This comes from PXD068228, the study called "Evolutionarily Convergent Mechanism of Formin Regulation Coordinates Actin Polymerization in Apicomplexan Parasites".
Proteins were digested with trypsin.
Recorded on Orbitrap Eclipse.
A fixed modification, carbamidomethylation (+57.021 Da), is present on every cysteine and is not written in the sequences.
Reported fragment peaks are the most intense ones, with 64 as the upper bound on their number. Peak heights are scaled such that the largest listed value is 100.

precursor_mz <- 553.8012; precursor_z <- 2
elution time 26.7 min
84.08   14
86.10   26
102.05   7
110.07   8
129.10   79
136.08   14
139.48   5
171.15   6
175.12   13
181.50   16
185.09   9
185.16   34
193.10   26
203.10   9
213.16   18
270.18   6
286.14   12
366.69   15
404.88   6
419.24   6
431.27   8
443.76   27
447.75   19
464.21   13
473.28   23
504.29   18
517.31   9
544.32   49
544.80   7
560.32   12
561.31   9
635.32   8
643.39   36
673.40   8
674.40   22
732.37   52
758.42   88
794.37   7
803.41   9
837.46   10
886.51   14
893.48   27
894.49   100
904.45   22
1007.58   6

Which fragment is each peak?
ion	m/z
y1 +R	175.12
y5	473.28
y6 +A	544.32
y7 +V	643.39
y8 +D	758.42
y9 +K	886.51
y9++	443.76
b4	464.21
a2	193.10
prec-H2O++	544.80
internal DVA	286.14
immonium K-NH3	84.08
immonium Y	136.08

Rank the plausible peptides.
GYKDVAAAVGR [99%]

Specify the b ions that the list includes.
b4.

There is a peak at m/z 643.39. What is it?
The peak at m/z 643.39 is assigned to y7, which represents the last 7 residues (VAAAVGR), charge 1+.

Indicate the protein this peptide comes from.
Dihydroorotate dehydrogenase (quinone), mitochondrial (TGME49_210790, A0A125YJK1), residues 566 to 576.

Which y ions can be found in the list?
y1, y5, y6, y7, y8 and y9.